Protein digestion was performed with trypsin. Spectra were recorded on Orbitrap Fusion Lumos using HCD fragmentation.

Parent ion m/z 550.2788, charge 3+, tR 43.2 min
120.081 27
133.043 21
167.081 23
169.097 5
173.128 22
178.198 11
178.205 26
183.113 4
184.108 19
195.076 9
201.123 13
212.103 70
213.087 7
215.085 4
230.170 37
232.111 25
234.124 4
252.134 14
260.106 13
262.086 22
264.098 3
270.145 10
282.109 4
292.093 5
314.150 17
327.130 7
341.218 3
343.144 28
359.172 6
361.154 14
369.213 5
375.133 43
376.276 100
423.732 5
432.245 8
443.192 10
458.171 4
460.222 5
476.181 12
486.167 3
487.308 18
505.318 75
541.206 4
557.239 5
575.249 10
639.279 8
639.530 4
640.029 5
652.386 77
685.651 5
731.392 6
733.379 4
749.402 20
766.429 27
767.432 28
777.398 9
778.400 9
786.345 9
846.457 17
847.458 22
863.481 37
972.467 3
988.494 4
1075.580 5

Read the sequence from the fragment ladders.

Converting the precursor at m/z 550.2788 (3+) to neutral mass gives 1647.815 Da.

Take water plus a proton (19.018) as the start and read the y series from the C-terminus:
y1 376.276: +357.258 = K(+229.16)
y2 505.318: +129.042 = E
y3 652.386: +147.068 = F
y4 766.429: +114.043 = N
y5 863.481: +97.052 = P
Delta (MH+ - last y): 785.34 = an unassigned stretch

Reading from the N-terminal end, the b series starts at a proton (1.007):
b2 201.123: +200.116 = a gap (could be L/I + S, or T + V, in either order)
b3 361.154: +160.031 = C(+57.02)
b4 460.222: +99.068 = V
b5 575.249: +115.027 = D
b7 786.345: +211.096 = a gap (could be N + P, in either order)

That gives [gap 200.116]C(+57.02)VD[gap 211.096]PNFEK(+229.16); these steps do not settle the rest.

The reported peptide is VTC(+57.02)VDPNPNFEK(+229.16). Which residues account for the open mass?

200.116 = VT (calculated 200.116)
211.096 = PN (calculated 211.096)
Its calculated mass is 1647.813 Da, and the precursor gives 1647.815.

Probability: 99%
Fragment assignments: imm(F) at 120.081; imm(C(cam)) at 133.043; a2 at 173.128; b2-H2O at 183.113; int(PN-CO) at 184.108; b2 at 201.123; int(PN) at 212.103; int(DP) at 213.087; intact tag at 230.170; int(C(+57.02)V-CO) at 232.111; int(C(+57.02)V) at 260.106; int(TC(+57.02)) at 262.086; int(DPN) at 327.130; b3-H2O at 343.144; int(PNF) at 359.172; b3 at 361.154; int(C(+57.02)VD) at 375.133; y1 at 376.276; y5-NH3²⁺ at 423.732; y5²⁺ at 432.245; b4 at 460.222; int(TC(+57.02)VD) at 476.181; y2-H2O at 487.308; y2 at 505.318; b5-H2O at 557.239; b5 at 575.249; y3 at 652.386; y4-NH3 at 749.402; y4 at 766.429; b7 at 786.345; y5-NH3 at 846.457; y5 at 863.481